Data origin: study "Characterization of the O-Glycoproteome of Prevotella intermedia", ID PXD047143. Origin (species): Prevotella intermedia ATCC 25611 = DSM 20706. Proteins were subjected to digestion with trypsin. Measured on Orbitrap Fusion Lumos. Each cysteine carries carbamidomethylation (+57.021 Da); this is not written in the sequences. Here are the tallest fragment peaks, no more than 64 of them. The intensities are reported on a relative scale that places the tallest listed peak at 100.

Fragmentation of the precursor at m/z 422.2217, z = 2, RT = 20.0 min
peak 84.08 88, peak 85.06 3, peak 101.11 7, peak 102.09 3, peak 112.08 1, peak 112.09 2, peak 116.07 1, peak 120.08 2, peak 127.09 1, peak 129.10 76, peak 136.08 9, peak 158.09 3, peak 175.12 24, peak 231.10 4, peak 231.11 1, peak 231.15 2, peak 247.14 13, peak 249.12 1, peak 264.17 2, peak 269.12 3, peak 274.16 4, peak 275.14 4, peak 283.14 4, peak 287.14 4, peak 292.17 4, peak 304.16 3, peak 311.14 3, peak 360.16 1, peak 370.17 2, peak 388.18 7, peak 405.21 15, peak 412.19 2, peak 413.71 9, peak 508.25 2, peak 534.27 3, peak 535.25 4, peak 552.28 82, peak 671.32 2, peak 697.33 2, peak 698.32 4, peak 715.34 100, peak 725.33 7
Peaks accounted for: nothing assigned
Proposed peptide: unassigned
Observed mass: 842.429 Da